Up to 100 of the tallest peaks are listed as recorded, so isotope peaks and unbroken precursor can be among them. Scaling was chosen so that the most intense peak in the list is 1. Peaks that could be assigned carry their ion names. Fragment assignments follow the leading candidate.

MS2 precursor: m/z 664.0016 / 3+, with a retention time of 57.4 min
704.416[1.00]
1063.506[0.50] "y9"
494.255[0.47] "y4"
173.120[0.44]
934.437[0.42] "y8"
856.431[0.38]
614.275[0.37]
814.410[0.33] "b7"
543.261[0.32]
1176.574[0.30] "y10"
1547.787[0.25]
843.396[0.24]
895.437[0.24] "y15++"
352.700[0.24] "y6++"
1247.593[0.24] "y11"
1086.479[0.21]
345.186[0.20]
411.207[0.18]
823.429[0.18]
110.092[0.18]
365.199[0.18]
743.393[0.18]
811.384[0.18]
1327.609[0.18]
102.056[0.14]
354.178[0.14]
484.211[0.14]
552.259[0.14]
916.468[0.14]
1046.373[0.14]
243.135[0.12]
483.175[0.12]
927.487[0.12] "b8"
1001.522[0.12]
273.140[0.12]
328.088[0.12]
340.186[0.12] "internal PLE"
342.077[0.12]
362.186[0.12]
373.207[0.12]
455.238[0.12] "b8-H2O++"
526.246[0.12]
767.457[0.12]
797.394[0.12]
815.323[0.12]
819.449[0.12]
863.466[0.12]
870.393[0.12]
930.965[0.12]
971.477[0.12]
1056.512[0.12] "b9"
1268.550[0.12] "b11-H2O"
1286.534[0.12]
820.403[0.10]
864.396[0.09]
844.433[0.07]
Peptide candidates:
- TVLEHYALEDDPLEAFK 90%
Modified residues: none | Formula: C91H136N20O30 | Theoretical neutral mass: 1988.9731 Da | Matched intensity: 30% | Source protein: Mitochondrial import inner membrane translocase subunit TIM50 (Timm50, Q9D880) | Location: 296-312

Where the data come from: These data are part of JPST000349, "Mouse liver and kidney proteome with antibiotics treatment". Species: Mus musculus. Liver and kidney membrane fractions (crude and plasma membrane), digested and analysed on a TripleTOF 5600 in information-dependent acquisition mode. Proteolytic enzyme: trypsin. Mass spectrometer used: TripleTOF 5600.